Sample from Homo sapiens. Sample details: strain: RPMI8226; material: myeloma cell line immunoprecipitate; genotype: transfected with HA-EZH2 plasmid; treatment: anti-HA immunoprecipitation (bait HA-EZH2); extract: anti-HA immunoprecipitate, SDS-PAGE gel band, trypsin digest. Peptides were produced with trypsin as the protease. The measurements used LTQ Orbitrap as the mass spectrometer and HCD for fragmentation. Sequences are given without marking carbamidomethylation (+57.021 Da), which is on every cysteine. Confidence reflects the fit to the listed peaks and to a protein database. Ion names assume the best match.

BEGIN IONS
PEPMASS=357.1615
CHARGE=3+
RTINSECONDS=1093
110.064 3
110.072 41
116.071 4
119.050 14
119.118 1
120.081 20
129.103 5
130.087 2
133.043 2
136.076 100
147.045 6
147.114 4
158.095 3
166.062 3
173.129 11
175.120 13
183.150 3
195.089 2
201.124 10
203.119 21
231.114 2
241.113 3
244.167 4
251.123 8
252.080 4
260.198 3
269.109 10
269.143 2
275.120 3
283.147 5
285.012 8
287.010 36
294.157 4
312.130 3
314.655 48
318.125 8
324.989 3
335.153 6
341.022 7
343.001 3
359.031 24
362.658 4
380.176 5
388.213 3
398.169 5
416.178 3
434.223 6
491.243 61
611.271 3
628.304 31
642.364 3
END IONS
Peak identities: 110.072 -> imm. H, 120.081 -> imm. F, 133.043 -> imm. C(cam), 136.076 -> imm. Y, 158.095 -> y1-NH3, 175.120 -> y1, 195.089 -> internal-HG, 241.113 -> internal-MH-CO, 269.109 -> internal-MH, 283.147 -> a2, 294.157 -> internal-HGV, 314.655 -> y5 2+, 318.125 -> y2-NH3, 335.153 -> y2, 380.176 -> y6 2+, 416.178 -> internal-FMH, 434.223 -> y3, 491.243 -> y4, 611.271 -> y5-NH3, 628.304 -> y5
Top hit: YFMHGVCR
ID confidence: 99%
Could also be: none in contention
PTMs: only the fixed ones
Calculated monoisotopic mass: 1068.4633 Da
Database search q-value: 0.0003
From protein: E3 ubiquitin-protein ligase makorin-2 (MKRN2, Q9H000)